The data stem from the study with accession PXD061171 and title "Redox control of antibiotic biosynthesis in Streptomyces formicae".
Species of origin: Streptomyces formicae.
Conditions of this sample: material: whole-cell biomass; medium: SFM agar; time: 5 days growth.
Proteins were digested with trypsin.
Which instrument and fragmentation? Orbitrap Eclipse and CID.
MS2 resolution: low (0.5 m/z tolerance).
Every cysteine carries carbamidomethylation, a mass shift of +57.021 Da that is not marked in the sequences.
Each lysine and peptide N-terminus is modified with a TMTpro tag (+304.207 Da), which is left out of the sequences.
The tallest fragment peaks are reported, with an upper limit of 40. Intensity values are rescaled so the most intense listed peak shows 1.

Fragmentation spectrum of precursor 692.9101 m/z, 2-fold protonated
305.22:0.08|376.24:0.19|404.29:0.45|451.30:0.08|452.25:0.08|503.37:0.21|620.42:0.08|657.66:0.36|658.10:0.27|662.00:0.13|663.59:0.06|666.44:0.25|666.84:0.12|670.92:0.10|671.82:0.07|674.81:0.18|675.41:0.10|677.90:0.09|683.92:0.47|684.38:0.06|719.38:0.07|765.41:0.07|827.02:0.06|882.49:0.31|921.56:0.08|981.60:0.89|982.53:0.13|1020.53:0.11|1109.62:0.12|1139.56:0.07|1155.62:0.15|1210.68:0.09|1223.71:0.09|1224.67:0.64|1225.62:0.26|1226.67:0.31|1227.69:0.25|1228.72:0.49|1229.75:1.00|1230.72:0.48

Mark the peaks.
mz,ion
620.42,y6
719.38,y7 +V
882.49,y8 +Y
981.60,y9 +V
404.29,b1 +V
503.37,b2 +V
666.44,b3 +Y
765.41,b4 +V
1109.62,b8
1210.68,b9 +T
921.56,b6-H2O
1020.53,b7-H2O
376.24,a1
683.92,precursor-H2O^2+
982.53,y9 isotope

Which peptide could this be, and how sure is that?
VVYVSSVATR [99%]